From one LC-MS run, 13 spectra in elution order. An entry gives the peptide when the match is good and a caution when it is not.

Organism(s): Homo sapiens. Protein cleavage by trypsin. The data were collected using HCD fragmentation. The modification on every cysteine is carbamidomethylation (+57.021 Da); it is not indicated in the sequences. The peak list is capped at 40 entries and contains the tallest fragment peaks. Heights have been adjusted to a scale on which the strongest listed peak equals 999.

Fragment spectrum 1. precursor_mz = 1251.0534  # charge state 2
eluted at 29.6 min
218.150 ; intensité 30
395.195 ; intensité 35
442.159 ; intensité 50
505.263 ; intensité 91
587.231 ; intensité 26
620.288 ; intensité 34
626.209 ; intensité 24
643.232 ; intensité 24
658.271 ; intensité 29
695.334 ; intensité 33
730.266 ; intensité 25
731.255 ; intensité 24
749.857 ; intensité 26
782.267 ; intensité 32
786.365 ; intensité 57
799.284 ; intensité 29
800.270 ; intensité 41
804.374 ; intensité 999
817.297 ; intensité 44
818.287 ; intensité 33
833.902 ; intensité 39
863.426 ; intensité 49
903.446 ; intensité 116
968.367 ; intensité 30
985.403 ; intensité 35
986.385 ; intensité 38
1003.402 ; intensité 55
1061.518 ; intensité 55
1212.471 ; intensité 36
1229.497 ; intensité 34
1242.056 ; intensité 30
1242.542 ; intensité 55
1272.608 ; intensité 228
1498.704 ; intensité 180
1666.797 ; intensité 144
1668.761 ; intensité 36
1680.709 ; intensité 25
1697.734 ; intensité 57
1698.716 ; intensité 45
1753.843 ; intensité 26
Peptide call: QENSSN[Deamidated]SSPAPEPNSAVPSDGTEAK 60%; or QEN[Deamidated]SSNSSPAPEPNSAVPSDGTEAK 25%
Annotated peaks (best match):
804.374  y(8)
1272.608  y(13)
1498.704  y(15)
1666.797  y(17)
903.446  y(9)
505.263  y(5)
786.365  y(8)-H2O
1697.734  b(17)
1003.402  b(10)
1061.518  y(11)
1242.542  precursor-NH3++
442.159  b(4)-NH3
817.297  b(8)-H2O
833.902  y(17)++
1212.471  b(12)-NH3
395.195  int PAPE
1229.497  b(12)
620.288  y(6)
818.287  b(8)-NH3
1242.056  precursor-H2O++
218.150  y(2)
587.231  int PSDGTE
1753.843  y(18)
749.857  y(15)++
730.266  b(7)-H2O
1680.709  b(17)-NH3
643.232  b(6)-H2O
731.255  b(7)-NH3

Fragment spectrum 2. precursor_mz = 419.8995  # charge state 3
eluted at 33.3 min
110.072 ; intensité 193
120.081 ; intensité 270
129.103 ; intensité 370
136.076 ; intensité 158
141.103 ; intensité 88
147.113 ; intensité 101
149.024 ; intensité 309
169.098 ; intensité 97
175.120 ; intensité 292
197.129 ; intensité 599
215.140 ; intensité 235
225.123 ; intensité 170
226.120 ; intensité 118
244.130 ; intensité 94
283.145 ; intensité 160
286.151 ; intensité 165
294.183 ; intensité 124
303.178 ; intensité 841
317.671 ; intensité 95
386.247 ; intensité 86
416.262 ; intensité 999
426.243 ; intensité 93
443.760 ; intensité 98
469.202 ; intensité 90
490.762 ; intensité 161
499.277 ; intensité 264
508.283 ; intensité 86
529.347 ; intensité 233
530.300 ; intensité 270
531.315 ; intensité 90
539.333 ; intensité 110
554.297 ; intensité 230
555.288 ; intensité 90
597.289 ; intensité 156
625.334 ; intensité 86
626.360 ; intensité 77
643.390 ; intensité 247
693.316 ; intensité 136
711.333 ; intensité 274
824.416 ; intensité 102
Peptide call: ELEDKNILQR 99%
Annotated peaks:
416.262  y(3)
303.178  y(2)
175.120  y(1)
711.333  b(6)-H2O
499.277  y(8)-H2O++
643.390  y(5)
215.140  a(2)
529.347  y(4)
225.123  b(2)-H2O
286.151  y(2)-NH3
597.289  b(5)-H2O
824.416  b(7)-H2O
443.760  y(7)++
244.130  int DK
386.247  y(6)++
508.283  y(8)++
626.360  y(5)-NH3

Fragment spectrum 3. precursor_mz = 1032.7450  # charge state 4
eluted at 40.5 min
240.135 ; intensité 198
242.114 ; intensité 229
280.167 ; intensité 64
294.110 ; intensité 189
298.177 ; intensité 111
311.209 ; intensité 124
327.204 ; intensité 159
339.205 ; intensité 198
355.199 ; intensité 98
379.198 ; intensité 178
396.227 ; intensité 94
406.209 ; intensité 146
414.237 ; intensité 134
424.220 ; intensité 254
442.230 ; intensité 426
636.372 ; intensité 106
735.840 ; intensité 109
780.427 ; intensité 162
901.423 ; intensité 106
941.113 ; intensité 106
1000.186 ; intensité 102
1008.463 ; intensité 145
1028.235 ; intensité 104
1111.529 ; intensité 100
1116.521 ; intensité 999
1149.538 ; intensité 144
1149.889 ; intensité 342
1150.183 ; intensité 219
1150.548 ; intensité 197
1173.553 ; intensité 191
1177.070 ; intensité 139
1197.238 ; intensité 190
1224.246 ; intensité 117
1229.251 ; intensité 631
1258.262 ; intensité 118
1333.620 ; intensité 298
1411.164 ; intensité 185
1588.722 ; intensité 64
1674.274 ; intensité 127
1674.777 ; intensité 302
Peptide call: SGPLSPAAVPGNQMPPRPPSGQSDSIMHPSMNQSSIAQDR at M+1 55%; or SGPLSPAAVPGNQMPPRPPSGQ[Deamidated]SDSIMHPSMNQSSIAQDR 5%
Annotated peaks (best match):
1116.521  y(31)+++
1229.251  y(35)+++
442.230  b(5)
1674.777  y(31)++ 13C
1333.620  y(12)
424.220  b(5)-H2O
242.114  b(3)
240.135  int PAA
339.205  int PAAV
1150.548  y(10) 13C
780.427  b(9)
327.204  a(4)
1149.538  y(10)
414.237  a(5)
1674.274  y(31)++
1258.262  y(36)+++
298.177  int PLS
735.840  y(13)++
901.423  y(16)++
1028.235  precursor-NH3++++
355.199  b(4)
280.167  int PLS-H2O
1588.722  y(29)-NH3++

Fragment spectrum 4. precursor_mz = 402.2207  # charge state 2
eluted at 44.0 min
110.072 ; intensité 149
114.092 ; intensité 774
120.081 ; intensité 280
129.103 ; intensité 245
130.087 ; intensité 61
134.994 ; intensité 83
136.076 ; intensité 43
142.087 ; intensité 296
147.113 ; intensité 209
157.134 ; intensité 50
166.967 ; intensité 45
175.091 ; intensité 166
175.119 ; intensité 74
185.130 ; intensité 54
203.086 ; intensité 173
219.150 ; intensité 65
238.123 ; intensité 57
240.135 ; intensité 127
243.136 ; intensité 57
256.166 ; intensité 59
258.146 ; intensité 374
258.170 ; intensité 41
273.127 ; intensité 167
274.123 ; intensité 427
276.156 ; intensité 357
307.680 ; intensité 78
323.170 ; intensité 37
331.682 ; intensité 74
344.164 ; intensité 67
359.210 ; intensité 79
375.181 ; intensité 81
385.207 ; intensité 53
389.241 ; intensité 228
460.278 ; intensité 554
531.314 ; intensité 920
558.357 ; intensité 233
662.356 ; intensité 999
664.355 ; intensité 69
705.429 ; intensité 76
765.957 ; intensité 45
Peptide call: [Acetyl]-VMAAIEK 99%
Annotated peaks:
662.356  y(6)
531.314  y(5)
114.092  a(1)
460.278  y(4)
274.123  int MAA
258.146  y(2)-H2O
276.156  y(2)
142.087  b(1)
129.103  y(1)-H2O
389.241  y(3)
147.113  y(1)
203.086  int MA
273.127  b(2)
175.091  int MA-CO
331.682  y(6)++
344.164  b(3)
130.087  y(1)-NH3
256.166  int AAI
243.136  int IE
185.130  int AI
385.207  int AAIE
157.134  int AI-CO
323.170  y(6)-NH3++

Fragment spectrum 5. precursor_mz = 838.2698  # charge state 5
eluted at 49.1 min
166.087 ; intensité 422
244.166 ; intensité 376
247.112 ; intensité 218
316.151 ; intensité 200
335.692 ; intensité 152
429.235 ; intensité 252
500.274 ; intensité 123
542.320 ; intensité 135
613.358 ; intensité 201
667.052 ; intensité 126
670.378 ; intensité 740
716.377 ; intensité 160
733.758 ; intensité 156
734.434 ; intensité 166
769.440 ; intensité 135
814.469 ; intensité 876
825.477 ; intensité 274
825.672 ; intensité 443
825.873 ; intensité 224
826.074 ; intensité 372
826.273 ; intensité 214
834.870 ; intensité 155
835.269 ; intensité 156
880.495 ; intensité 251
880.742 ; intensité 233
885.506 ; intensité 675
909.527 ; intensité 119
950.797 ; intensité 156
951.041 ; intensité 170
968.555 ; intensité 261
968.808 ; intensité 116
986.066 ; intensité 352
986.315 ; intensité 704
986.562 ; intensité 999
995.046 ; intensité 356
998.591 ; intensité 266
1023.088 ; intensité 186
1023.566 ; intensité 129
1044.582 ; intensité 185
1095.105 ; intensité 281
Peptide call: VM[Oxidation]AAIEKVRKWEKKWVTVGDTSLRIYKWVPVTEPK 60%
Annotated peaks:
670.378  y(6)
825.672  precursor-CH4SO^5 13C
244.166  y(2)
826.074  precursor-CH4SO^5 13C3
995.046  y(17)++
1095.105  y(19)++
825.477  precursor-CH4SO^5
825.873  precursor-CH4SO^5 13C2
247.112  b(2)
1044.582  y(18)++
733.758  b(18)+++
834.870  precursor-NH3^5
335.692  y(6)++
769.440  y(7)
542.320  y(9)++
667.052  b(16)+++

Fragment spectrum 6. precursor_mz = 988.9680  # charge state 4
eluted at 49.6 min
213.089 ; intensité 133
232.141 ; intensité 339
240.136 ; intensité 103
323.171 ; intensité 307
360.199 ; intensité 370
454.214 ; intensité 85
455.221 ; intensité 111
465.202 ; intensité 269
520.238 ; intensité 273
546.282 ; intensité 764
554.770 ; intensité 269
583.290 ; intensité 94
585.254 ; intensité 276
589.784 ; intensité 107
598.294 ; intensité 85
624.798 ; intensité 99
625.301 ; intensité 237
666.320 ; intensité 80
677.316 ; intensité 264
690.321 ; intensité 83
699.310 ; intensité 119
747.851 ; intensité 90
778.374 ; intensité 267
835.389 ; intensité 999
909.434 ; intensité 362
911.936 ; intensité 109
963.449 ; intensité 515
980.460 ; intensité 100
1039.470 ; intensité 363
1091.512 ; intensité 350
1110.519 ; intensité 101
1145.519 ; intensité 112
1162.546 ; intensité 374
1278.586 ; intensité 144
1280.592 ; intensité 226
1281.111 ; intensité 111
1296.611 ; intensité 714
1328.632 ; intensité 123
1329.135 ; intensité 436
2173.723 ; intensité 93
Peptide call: VSAPPGTNAQQNMPPQMMGGPIQASAEVAQQGTMWQGR at M+1 90%
Annotated peaks:
835.389  y(7)
546.282  y(4)
1296.611  b(13)
963.449  y(8)
1329.135  y(25)++ 13C
1162.546  y(10)
360.199  y(3)
1091.512  y(9)
232.141  y(2)
323.171  int PPQ
585.254  int PPQMM
778.374  y(6)
677.316  y(5)
1278.586  b(13)-H2O
1328.632  y(25)++
1145.519  y(10)-NH3
240.136  b(3)-H2O
454.214  int MPPQ

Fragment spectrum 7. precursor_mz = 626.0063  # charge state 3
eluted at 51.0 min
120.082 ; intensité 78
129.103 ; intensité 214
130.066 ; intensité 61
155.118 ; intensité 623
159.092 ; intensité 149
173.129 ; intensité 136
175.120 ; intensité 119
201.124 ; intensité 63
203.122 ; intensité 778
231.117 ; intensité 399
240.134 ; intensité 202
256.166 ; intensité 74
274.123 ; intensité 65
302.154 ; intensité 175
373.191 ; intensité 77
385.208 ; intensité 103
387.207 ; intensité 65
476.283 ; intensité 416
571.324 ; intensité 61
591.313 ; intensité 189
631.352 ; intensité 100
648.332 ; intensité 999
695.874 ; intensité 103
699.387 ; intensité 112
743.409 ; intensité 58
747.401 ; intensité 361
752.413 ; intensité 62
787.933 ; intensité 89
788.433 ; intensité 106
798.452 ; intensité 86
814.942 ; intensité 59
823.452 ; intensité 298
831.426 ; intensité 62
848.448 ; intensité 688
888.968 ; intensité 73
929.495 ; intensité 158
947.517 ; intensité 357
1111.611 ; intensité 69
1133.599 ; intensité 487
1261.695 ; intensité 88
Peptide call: [Carbamyl]-KWEKKWVTVGDTSLR 99%
Annotated peaks:
648.332  y(6)
848.448  y(8)
1133.599  y(10)
476.283  y(4)
747.401  y(7)
947.517  y(9)
591.313  y(5)
929.495  b(6)
159.092  W immonium
173.129  int VT-CO
175.120  y(1)
631.352  y(11)++
1261.695  y(11)
1111.611  b(8)-H2O
201.124  int VT
831.426  y(8)-NH3

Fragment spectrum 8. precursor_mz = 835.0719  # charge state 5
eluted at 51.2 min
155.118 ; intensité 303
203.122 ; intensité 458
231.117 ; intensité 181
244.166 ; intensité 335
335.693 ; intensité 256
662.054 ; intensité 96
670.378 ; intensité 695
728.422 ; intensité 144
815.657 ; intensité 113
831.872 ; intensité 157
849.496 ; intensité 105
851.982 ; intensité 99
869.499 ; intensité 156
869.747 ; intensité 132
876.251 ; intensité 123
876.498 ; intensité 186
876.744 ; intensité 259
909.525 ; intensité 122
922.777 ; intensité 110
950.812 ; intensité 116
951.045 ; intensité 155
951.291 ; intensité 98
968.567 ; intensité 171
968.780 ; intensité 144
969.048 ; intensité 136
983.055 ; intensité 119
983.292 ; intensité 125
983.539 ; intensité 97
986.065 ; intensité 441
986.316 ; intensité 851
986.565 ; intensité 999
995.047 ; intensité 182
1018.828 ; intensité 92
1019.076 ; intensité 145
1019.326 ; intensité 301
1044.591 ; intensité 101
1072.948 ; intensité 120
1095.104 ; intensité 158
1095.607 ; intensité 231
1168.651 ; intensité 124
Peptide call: VMAAIEKVRKWEKKWVTVGDTSLRIYKWVPVTEPK 60%
Annotated peaks:
670.378  y(6)
203.122  a(2)
244.166  y(2)
335.693  y(6)++
1095.607  y(19)++ 13C
995.047  y(17)++
231.117  b(2)
1095.104  y(19)++
728.422  b(18)+++
1072.948  b(27)+++
849.496  b(14)++

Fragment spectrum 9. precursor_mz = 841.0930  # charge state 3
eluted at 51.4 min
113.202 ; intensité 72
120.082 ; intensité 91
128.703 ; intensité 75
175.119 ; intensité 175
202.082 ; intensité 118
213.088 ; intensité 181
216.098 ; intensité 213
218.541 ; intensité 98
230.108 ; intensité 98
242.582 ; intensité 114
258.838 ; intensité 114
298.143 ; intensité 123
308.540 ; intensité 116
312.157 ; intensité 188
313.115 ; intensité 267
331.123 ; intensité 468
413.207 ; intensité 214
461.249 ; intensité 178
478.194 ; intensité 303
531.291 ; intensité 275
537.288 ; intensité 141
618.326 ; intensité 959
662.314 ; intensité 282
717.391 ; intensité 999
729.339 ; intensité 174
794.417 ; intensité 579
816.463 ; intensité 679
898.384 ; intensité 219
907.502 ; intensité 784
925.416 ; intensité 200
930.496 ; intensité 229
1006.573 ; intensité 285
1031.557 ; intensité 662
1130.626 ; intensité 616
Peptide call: DSQFLAPDVTSTQVNTVVSGALDR at M+1 90%
Annotated peaks:
717.391  y(7)
618.326  y(6)
816.463  y(8)
1031.557  y(10)
1130.626  y(11)
331.123  b(3)
478.194  b(4)
662.314  b(6)
531.291  y(5)
313.115  b(3)-H2O
413.207  int PDVT
216.098  int SQ
312.157  int PDV
213.088  int PD
175.119  y(1)
120.082  F immonium

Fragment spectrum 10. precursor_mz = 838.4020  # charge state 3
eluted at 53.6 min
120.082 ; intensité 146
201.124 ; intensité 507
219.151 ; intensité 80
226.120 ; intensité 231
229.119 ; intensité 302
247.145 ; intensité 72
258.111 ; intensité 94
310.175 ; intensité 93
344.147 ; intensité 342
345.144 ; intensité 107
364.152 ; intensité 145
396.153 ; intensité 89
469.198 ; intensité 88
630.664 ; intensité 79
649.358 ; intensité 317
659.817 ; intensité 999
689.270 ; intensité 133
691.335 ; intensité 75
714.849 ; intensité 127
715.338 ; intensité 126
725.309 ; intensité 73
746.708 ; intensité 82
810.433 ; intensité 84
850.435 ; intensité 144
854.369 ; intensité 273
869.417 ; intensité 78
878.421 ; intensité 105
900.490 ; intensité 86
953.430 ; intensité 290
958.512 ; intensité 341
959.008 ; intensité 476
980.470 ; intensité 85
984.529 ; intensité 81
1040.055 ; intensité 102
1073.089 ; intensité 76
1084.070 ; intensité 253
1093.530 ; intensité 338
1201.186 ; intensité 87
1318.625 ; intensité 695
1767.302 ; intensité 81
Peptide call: DLDFSEFVIQPQNESNPELYK at M+1 85%
Annotated peaks:
659.817  y(11)++
1318.625  y(11)
201.124  a(2)
344.147  b(3)
1093.530  y(9)
649.358  y(5)
229.119  b(2)
953.430  b(8)
854.369  b(7)
226.120  int QP
120.082  F immonium
364.152  int FSE
850.435  y(7)
689.270  b(6)-H2O
714.849  y(12)-H2O++
715.338  y(12)-NH3++
310.175  y(2)
219.151  int FV-CO
247.145  int FV

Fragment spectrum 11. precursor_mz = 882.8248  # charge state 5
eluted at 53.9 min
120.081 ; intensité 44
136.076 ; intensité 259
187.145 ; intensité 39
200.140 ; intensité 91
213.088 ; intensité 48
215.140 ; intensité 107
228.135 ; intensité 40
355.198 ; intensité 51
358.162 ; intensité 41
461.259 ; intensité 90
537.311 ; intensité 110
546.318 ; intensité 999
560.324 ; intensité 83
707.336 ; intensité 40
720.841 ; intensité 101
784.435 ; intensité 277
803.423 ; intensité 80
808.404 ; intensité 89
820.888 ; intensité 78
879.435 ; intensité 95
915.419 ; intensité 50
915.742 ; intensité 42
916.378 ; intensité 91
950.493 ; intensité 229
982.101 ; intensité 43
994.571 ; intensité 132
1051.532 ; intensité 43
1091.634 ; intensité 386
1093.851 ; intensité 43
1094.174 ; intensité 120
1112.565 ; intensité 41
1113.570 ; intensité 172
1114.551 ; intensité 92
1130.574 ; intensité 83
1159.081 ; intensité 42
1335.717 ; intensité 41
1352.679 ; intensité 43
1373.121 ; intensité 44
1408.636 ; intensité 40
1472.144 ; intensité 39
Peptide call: QVLVHWGFYPDSYDTWVHSNDVDAEIEDPPIPEKPWK at M+1 60%
Annotated peaks:
546.318  y(9)++
1091.634  y(9)
784.435  y(6)
136.076  Y immonium
950.493  b(8)-NH3
1113.570  b(9)-NH3
994.571  y(8)
537.311  y(9)-H2O++
200.140  a(2)
560.324  b(5)-NH3
1130.574  b(9)
803.423  b(7)-NH3
355.198  int PEK
213.088  int PD
120.081  F immonium
1093.851  y(28)+++
1335.717  y(11)
358.162  int IED
1112.565  b(9)-H2O
228.135  b(2)
1472.144  b(25)-H2O++

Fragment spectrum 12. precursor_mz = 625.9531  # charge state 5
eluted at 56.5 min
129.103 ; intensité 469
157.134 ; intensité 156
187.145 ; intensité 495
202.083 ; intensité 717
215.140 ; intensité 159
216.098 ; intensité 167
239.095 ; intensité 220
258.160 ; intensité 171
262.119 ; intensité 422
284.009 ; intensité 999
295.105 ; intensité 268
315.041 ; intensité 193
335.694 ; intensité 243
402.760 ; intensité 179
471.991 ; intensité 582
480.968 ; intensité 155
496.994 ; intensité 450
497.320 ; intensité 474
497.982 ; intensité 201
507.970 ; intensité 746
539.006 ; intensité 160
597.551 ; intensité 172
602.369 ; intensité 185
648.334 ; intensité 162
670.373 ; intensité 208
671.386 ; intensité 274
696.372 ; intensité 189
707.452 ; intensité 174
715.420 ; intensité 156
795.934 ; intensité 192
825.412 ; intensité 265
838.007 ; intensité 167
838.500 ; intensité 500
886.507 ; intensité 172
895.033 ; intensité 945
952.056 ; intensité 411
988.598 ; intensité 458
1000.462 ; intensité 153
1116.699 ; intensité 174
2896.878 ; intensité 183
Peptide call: NSNPVIAELSQAINSGTLLSKPSPPLPPKR 90%
Annotated peaks:
895.033  y(17)++
202.083  b(2)
497.320  y(4)
988.598  y(9)
825.412  b(8)
696.372  b(7)
602.369  y(11)++
402.760  y(7)++
707.452  y(6)
1116.699  y(10)
886.507  y(17)-NH3++
838.007  y(16)++

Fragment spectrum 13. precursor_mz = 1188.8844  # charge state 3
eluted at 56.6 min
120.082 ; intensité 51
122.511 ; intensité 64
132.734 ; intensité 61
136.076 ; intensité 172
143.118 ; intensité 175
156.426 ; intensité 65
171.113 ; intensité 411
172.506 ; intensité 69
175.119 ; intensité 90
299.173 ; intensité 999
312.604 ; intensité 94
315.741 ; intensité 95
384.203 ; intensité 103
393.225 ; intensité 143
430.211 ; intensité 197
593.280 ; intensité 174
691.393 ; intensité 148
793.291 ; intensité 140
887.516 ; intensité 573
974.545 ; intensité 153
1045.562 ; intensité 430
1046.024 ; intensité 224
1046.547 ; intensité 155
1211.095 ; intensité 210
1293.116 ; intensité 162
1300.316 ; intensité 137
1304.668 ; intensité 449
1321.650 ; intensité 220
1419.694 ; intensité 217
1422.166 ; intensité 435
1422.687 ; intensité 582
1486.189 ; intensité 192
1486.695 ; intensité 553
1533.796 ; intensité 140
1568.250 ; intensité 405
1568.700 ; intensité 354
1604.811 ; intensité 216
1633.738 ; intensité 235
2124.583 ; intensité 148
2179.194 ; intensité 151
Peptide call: GIQMYESN[Deamidated]GYTMVYWHALDSGDASPVQAVFAR 90%
Annotated peaks:
299.173  b(3)
887.516  y(8)
1486.695  y(27)++
1304.668  y(13)
1422.166  y(26)++
171.113  b(2)
1633.738  y(29)++
1419.694  y(14)
1211.095  y(22)++
430.211  b(4)
143.118  a(2)
593.280  b(5)
136.076  Y immonium
974.545  y(9)
691.393  y(6)
393.225  y(3)
175.119  y(1)
120.082  F immonium